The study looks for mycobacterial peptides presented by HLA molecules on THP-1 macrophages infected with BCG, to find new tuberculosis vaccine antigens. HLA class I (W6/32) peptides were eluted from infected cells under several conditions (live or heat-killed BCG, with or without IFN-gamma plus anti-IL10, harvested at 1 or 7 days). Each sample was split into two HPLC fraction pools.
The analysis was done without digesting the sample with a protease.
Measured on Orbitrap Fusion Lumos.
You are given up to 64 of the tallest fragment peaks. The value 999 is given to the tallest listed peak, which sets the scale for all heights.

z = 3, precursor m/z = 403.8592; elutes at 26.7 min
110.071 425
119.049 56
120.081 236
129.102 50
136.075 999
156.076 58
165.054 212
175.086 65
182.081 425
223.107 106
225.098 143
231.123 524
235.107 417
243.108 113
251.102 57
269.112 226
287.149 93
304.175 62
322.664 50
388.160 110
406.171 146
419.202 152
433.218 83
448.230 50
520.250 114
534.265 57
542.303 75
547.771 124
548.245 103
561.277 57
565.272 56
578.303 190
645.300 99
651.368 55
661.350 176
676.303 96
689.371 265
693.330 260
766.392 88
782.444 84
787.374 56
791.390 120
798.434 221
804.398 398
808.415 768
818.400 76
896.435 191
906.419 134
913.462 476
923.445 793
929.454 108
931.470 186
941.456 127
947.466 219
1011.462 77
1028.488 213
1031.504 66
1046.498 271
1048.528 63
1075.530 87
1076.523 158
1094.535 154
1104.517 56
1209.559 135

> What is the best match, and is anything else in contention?
* DFREQKHSY, 99%

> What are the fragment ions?
110.071 imm. H
120.081 imm. F
136.075 imm. Y
182.081 y1
225.098 int. HS
235.107 a2
251.102 y2-H2O
269.112 y2
304.175 int. FR
322.664 y5-H2O(2+)
388.160 y3-H2O
406.171 y3
419.202 b3
433.218 int. FRE
520.250 a4
534.265 y4
542.303 int. REQK
547.771 y8(2+)
548.245 b4
561.277 int. FREQ
645.300 y5-NH3
676.303 b5
787.374 b6-NH3
804.398 b6
913.462 a7
923.445 b7-H2O
929.454 y7-H2O
941.456 b7
947.466 y7
1011.462 b8-NH3
1028.488 b8
1076.523 y8-H2O
1094.535 y8
1209.559 p

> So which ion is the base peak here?
m/z 136.075 is labelled imm. Y, which refers to the immonium ion of tyrosine.

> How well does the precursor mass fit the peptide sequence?
theoretical_mz=403.8598; error=-1.4 ppm.

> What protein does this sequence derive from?
General transcription factor 3C polypeptide 2 (GTF3C2, Q8WUA4, Homo sapiens), residues 316 to 324.

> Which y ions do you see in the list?
y1, y2, y3, y4, y7 and y8.